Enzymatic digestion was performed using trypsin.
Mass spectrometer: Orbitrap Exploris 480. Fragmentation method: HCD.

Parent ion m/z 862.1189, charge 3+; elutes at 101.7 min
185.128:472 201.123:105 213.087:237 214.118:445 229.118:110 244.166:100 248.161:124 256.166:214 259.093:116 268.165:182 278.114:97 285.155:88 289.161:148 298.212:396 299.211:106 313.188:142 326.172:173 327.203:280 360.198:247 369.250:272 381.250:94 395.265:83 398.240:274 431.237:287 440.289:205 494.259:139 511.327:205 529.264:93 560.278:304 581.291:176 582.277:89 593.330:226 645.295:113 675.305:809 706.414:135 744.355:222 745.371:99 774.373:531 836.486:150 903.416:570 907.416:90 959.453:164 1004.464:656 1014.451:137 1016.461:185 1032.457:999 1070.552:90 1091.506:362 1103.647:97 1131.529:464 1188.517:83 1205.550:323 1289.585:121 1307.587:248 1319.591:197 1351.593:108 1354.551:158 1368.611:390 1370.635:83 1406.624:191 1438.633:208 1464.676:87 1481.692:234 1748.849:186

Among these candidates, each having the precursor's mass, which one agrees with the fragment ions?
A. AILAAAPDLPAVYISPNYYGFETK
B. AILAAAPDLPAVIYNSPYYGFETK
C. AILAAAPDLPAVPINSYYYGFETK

Answer: B

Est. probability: 0.99
Peaks accounted for: 185.128 (b2) | 214.118 (int. AAA) | 248.161 (y2) | 256.166 (int. LAA) | 268.165 (int. PAV) | 298.212 (b3) | 326.172 (int. PDL) | 327.203 (int. LAAA) | 369.250 (b4) | 381.250 (int. LPAV) | 440.289 (b5) | 494.259 (int. PDLPA) | 511.327 (b6) | 581.291 (y5) | 593.330 (int. PDLPAV) | 744.355 (y6) | 836.486 (b9) | 907.416 (y7) | 1004.464 (y8) | 1091.506 (y9) | 1103.647 (b12) | 1188.517 (y10-NH3) | 1205.550 (y10) | 1351.593 (y11-NH3) | 1368.611 (y11) | 1464.676 (y12-NH3) | 1481.692 (y12) | 1748.849 (y15)